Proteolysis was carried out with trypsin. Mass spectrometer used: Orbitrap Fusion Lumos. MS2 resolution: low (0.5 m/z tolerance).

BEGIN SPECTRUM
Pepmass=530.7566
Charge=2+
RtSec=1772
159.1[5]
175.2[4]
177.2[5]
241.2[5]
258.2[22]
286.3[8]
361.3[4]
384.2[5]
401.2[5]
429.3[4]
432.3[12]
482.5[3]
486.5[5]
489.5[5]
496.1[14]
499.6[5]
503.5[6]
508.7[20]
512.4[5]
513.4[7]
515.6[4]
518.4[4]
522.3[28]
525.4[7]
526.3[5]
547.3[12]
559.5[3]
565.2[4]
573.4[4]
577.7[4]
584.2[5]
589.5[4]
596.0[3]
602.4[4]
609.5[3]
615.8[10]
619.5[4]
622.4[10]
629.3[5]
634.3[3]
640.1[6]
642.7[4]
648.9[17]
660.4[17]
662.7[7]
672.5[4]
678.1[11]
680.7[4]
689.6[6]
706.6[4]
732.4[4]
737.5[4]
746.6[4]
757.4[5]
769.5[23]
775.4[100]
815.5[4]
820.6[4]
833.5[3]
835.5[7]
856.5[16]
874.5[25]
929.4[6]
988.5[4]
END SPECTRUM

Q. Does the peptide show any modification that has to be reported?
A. No, none.

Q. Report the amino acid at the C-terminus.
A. Arginine, i.e. R.

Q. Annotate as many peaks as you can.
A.
| m/z | ion |
|---|---|
| 175.2 | y1 |
| 361.3 | y3 |
| 432.3 | y4 |
| 547.3 | y5 |
| 660.4 | y6 |
| 775.4 | y7 |
| 874.5 | y8 |
| 401.2 | b3 |
| 629.3 | b5 |
| 856.5 | y8-H2O |
| 258.2 | a2 |

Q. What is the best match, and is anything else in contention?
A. {"WVDLDAGER": "99%"}

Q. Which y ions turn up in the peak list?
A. y1, y3, y4, y5, y6, y7 and y8.

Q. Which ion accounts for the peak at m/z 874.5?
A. m/z 874.5 represents y8, namely the last 8 residues (VDLDAGER), charge 1+.